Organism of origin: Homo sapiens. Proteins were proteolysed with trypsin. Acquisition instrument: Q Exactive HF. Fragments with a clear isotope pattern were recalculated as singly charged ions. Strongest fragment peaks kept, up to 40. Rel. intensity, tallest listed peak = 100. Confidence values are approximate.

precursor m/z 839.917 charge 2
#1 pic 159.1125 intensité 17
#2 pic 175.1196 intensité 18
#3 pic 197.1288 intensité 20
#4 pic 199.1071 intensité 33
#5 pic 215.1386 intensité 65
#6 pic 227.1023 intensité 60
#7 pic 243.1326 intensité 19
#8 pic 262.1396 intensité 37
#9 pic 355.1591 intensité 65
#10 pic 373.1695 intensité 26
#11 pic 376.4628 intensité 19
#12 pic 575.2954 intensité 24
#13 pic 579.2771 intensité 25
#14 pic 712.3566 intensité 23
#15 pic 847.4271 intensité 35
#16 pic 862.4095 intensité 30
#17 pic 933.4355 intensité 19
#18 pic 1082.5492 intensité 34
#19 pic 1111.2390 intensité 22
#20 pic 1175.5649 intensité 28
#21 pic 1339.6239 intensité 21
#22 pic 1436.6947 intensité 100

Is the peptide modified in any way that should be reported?
No, none to report.

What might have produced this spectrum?
ELPEQLQEHAIEDK
Confidence: firm
Close rivals: none close

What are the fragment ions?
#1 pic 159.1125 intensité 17 [none]
#2 pic 175.1196 intensité 18 [none]
#3 pic 197.1288 intensité 20 [none]
#4 pic 199.1071 intensité 33 [internal PE-CO]
#5 pic 215.1386 intensité 65 [a2]
#6 pic 227.1023 intensité 60 [internal PE]
#7 pic 243.1326 intensité 19 [b2]
#8 pic 262.1396 intensité 37 [y2]
#9 pic 355.1591 intensité 65 [internal PEQ]
#10 pic 373.1695 intensité 26 [y3-H2O]
#11 pic 376.4628 intensité 19 [none]
#12 pic 575.2954 intensité 24 [y5]
#13 pic 579.2771 intensité 25 [b5-H2O]
#14 pic 712.3566 intensité 23 [y6]
#15 pic 847.4271 intensité 35 [none]
#16 pic 862.4095 intensité 30 [none]
#17 pic 933.4355 intensité 19 [none]
#18 pic 1082.5492 intensité 34 [y9]
#19 pic 1111.2390 intensité 22 [none]
#20 pic 1175.5649 intensité 28 [b10]
#21 pic 1339.6239 intensité 21 [y11]
#22 pic 1436.6947 intensité 100 [y12]

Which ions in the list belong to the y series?
y2, y5, y6, y9, y11 and y12.

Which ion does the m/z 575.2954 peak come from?
Ion: y5. m/z: 575.2954. Corresponds to the last 5 residues (AIEDK), charge 1+.

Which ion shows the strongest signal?
Peak at m/z 1436.6947, assigned y12: the last 12 residues (PEQLQEHAIEDK), charge 1+.

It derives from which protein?
Scaffold attachment factor B1 (SAFB, Q15424), residues 173 to 186.